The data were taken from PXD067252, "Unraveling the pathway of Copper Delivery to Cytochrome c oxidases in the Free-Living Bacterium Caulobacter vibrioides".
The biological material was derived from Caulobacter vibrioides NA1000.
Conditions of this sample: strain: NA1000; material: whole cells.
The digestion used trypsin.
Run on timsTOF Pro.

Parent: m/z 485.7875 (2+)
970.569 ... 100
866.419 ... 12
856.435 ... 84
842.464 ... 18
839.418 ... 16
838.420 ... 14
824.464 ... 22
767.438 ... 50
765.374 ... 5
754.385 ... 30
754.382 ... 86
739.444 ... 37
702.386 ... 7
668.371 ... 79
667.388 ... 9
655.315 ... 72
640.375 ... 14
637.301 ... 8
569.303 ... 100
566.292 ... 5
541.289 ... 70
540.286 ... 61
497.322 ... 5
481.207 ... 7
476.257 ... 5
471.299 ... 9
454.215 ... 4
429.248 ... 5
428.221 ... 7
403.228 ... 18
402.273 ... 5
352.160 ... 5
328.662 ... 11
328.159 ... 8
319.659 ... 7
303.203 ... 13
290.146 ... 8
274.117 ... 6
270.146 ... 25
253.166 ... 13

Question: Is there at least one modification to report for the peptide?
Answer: The answer is no.

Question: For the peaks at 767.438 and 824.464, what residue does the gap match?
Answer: A gap of 57.026 fits glycine (G), residue mass 57.021.

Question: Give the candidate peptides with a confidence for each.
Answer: LRPSDVVGK (prob. 99%)

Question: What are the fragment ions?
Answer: 253.166 is b2-NH3 | 303.203 is y3 | 402.273 is y4 | 429.248 is y8^2 | 569.303 is b5 | 640.375 is a6 | 668.371 is b6 | 739.444 is a7 | 767.438 is b7 | 824.464 is b8 | 970.569 is p
Apparently also in the isolation window: LTVDHLDR, 2+, precursor 484.76. Ions: 290.146 is y2 | 403.228 is y3 | 540.286 is y4 | 566.292 is b5 | 655.315 is y5 | 754.385 is y6